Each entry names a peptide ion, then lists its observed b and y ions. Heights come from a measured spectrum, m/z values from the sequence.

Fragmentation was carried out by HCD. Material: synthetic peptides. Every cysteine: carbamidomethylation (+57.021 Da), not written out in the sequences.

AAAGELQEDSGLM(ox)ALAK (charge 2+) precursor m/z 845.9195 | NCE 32
mz 143.081 | abundance 49 | label b2
mz 147.113 | abundance 24 | label y1
mz 214.119 | abundance 26 | label b3
mz 218.150 | abundance 53 | label y2
mz 271.140 | abundance 32 | label b4
mz 331.234 | abundance 27 | label y3
mz 400.183 | abundance 68 | label b5
mz 402.271 | abundance 42 | label y4
mz 513.267 | abundance 32 | label b6
mz 549.307 | abundance 33 | label y5
mz 589.790 | abundance 4 | label y11 2+
mz 641.325 | abundance 15 | label b7
mz 646.332 | abundance 6 | label y12 2+
mz 662.391 | abundance 9 | label y6
mz 719.412 | abundance 29 | label y7
mz 739.364 | abundance 2 | label y14 2+
mz 770.368 | abundance 9 | label b8
mz 774.882 | abundance 4 | label y15 2+
mz 806.444 | abundance 54 | label y8
mz 885.395 | abundance 3 | label b9
mz 921.471 | abundance 65 | label y9
mz 972.427 | abundance 2 | label b10
mz 1050.514 | abundance 100 | label y10
mz 1142.532 | abundance 7 | label b12
mz 1178.572 | abundance 76 | label y11
mz 1289.568 | abundance 3 | label b13
mz 1291.656 | abundance 47 | label y12
mz 1360.605 | abundance 2 | label b14
mz 1420.699 | abundance 7 | label y13
mz 1477.720 | abundance 10 | label y14
mz 1548.757 | abundance 4 | label y15

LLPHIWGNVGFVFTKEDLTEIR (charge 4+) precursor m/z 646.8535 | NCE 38
mz 175.119 | abundance 95 | label y1
mz 227.175 | abundance 66 | label b2
mz 288.203 | abundance 49 | label y2
mz 417.246 | abundance 22 | label y3
mz 502.275 | abundance 20 | label y8 2+
mz 552.798 | abundance 23 | label y9 2+
mz 574.371 | abundance 20 | label b5
mz 626.333 | abundance 35 | label y10 2+
mz 631.377 | abundance 31 | label y5
mz 675.867 | abundance 22 | label y11 2+
mz 746.404 | abundance 28 | label y6
mz 749.401 | abundance 24 | label y12 2+
mz 777.912 | abundance 51 | label y13 2+
mz 817.472 | abundance 16 | label b7
mz 875.447 | abundance 100 | label y7
mz 884.467 | abundance 35 | label y15 2+
mz 931.515 | abundance 21 | label b8
mz 1003.542 | abundance 38 | label y8
mz 1104.589 | abundance 56 | label y9
mz 1251.658 | abundance 40 | label y10

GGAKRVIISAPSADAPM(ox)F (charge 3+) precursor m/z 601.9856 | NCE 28
mz 166.086 | abundance 27 | label y1
mz 186.087 | abundance 1 | label b3
mz 313.122 | abundance 17 | label y2
mz 314.182 | abundance 1 | label b4
mz 341.722 | abundance 1 | label b7 2+
mz 398.264 | abundance 4 | label b8 2+
mz 410.174 | abundance 86 | label y3
mz 441.780 | abundance 2 | label b9 2+
mz 477.298 | abundance 14 | label b10 2+
mz 481.212 | abundance 4 | label y4
mz 525.825 | abundance 4 | label b11 2+
mz 569.341 | abundance 8 | label b12 2+
mz 569.352 | abundance 8 | label b6
mz 604.859 | abundance 8 | label b13 2+
mz 662.373 | abundance 76 | label b14 2+
mz 682.436 | abundance 4 | label b7
mz 697.891 | abundance 100 | label b15 2+
mz 746.418 | abundance 4 | label b16 2+
mz 795.520 | abundance 6 | label b8
mz 819.935 | abundance 12 | label b17 2+
mz 851.360 | abundance 2 | label y8
mz 882.552 | abundance 2 | label b9
mz 953.589 | abundance 19 | label b10

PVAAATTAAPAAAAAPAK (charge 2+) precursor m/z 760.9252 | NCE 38
mz 147.113 | abundance 25 | label y1
mz 197.128 | abundance 90 | label b2
mz 218.150 | abundance 12 | label y2
mz 268.166 | abundance 100 | label b3
mz 315.203 | abundance 79 | label y3
mz 339.203 | abundance 53 | label b4
mz 386.240 | abundance 29 | label y4
mz 410.240 | abundance 17 | label b5
mz 457.277 | abundance 14 | label y5
mz 511.287 | abundance 7 | label b6
mz 528.314 | abundance 11 | label y6
mz 599.351 | abundance 6 | label y7
mz 683.372 | abundance 3 | label b8
mz 754.409 | abundance 4 | label b9
mz 767.441 | abundance 45 | label y9
mz 838.478 | abundance 16 | label y10
mz 909.515 | abundance 13 | label y11
mz 1111.611 | abundance 9 | label y13
mz 1182.648 | abundance 6 | label y14
mz 1324.722 | abundance 6 | label y16

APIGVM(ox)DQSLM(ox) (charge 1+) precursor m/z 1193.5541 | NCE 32
mz 166.053 | abundance 33 | label y1
mz 169.097 | abundance 25 | label b2
mz 279.137 | abundance 33 | label y2
mz 282.181 | abundance 20 | label b3
mz 339.203 | abundance 53 | label b4
mz 366.169 | abundance 28 | label y3
mz 438.271 | abundance 94 | label b5
mz 494.228 | abundance 22 | label y4
mz 585.307 | abundance 67 | label b6
mz 609.255 | abundance 19 | label y5
mz 700.333 | abundance 100 | label b7
mz 756.290 | abundance 35 | label y6
mz 828.392 | abundance 79 | label b8
mz 912.380 | abundance 24 | label y8
mz 915.424 | abundance 66 | label b9
mz 1028.508 | abundance 45 | label b10
mz 1122.517 | abundance 25 | label y10

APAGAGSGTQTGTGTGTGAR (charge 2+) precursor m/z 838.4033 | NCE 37
mz 169.097 | abundance 84 | label b2
mz 175.119 | abundance 25 | label y1
mz 240.134 | abundance 14 | label b3
mz 246.156 | abundance 5 | label y2
mz 297.156 | abundance 77 | label b4
mz 303.178 | abundance 11 | label y3
mz 368.193 | abundance 16 | label b5
mz 404.225 | abundance 7 | label y4
mz 425.214 | abundance 7 | label b6
mz 461.247 | abundance 19 | label y5
mz 562.294 | abundance 6 | label y6
mz 569.268 | abundance 5 | label b8
mz 619.316 | abundance 36 | label y7
mz 720.363 | abundance 18 | label y8
mz 777.385 | abundance 62 | label y9
mz 802.885 | abundance 15 | label y19 2+
mz 878.433 | abundance 69 | label y10
mz 1006.491 | abundance 52 | label y11
mz 1107.539 | abundance 29 | label y12
mz 1164.560 | abundance 63 | label y13
mz 1251.592 | abundance 43 | label y14
mz 1308.614 | abundance 100 | label y15
mz 1379.651 | abundance 25 | label y16
mz 1436.672 | abundance 59 | label y17
mz 1507.710 | abundance 56 | label y18